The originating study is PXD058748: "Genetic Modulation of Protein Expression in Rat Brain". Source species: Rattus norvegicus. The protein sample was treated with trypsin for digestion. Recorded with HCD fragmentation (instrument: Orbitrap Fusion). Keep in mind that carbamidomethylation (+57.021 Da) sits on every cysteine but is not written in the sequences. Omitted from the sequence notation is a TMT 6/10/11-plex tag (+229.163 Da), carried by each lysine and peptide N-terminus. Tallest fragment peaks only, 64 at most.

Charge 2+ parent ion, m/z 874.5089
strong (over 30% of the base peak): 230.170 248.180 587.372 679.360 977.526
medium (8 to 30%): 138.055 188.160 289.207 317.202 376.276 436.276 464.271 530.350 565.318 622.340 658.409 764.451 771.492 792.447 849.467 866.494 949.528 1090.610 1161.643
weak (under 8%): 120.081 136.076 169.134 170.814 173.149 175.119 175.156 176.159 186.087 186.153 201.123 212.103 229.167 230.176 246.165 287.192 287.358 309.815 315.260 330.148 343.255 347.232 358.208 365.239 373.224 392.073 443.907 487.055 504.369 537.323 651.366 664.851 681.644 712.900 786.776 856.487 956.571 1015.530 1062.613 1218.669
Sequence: SFTGGLGQLAGPGK [99%]
Modifications: only the fixed ones
Calculated monoisotopic mass: 1747.0034 Da
Mass error: -0.1 ppm
Explained intensity: 73%
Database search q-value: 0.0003
Species: Rattus norvegicus
Neutral mass: 1747.003 Da
Peak assignments: 230.170 (intact tag) | 587.372 (y(4)) | 977.526 (b(8)) | 679.360 (b(5)) | 530.350 (y(3)) | 317.202 (b(1)) | 658.409 (y(5)) | 464.271 (b(2)) | 436.276 (a(2)) | 849.467 (b(7)) | 376.276 (y(1)) | 1090.610 (b(9)) | 764.451 (a(6)) | 565.318 (b(3)) | 771.492 (y(6)) | 622.340 (b(4)) | 792.447 (b(6)) | 949.528 (a(8)) | 289.207 (a(1)) | 1161.643 (b(10)) | 956.571 (y(8)) | 651.366 (a(5)) | 537.323 (a(3)) | 120.081 (Imm-F) | 1062.613 (a(9)) | 212.103 (int GPG) | 1218.669 (b(11)) | 186.087 (int GQ)